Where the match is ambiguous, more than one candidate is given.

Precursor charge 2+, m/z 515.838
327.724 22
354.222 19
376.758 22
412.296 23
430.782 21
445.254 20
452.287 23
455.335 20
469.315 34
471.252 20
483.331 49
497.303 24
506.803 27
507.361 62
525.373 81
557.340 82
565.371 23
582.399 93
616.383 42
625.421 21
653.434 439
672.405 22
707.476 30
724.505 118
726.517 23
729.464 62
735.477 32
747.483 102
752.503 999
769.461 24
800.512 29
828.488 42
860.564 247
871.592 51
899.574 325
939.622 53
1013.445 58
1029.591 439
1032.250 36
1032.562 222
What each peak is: 747.48 = y6, 860.56 = y7 +L, 430.78 = y7++, 412.30 = b4, 525.37 = b5 +L, 653.43 = b6 +Q, 752.50 = b7 +V, 376.76 = b7++, 899.57 = b8 +F, 507.36 = b5-H2O, 735.48 = b7-NH3, 724.51 = a7, 469.32 = internal KLQV, 483.33 = internal LKLQ
Hits:
* GILKLQVFL 0.99
Bonds covered: 7 of 8
Protein's organism: Homo sapiens

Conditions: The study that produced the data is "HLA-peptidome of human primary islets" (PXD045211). Sampled organism(s): Homo sapiens. Experimental condition: material: pancreatic islets; clinical group: non-diabetic donor; treatment: none (untreated); extract: HLA class I-bound peptides (W6/32 immunoprecipitation). The peptides went into the measurement without being digested by a protease. MS used: timsTOF SCP.